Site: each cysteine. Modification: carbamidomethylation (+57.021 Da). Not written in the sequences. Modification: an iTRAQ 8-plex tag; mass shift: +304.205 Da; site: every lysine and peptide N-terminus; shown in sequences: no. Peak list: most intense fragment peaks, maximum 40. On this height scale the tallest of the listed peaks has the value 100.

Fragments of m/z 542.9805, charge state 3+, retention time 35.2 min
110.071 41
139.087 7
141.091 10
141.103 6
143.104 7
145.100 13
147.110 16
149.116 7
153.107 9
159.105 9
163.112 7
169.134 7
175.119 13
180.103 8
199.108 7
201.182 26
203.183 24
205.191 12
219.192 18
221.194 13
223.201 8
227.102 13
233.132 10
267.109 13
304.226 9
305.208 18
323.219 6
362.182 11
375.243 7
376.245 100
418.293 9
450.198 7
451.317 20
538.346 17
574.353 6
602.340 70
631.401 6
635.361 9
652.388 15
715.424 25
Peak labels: y1 451.317, y2 538.346, y3 652.388, b1 376.245, b3 602.340, b4 715.424, y3-NH3 635.361, int. PE-CO 199.108, int. PE 227.102, cleaved tag 305.208
Possible peptides:
1) APEIM(ox)LNSK (high, 99%)
Modified residues: oxidation on M5; Mass error: -4.6 ppm; Bonds covered: 6 of 8; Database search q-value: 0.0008; Measured neutral mass: 1625.920 Da; Order not shown by the fragments: P2-E3, M5-L6

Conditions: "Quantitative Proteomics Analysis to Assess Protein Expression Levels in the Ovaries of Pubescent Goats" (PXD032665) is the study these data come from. The origin of the sample is Capra hircus. Conditions of this sample: strain: Anhui white goat; material: ovary; itraq mix: prepubertal and pubertal ovaries. Digested with trypsin. MS used: Q Exactive HF.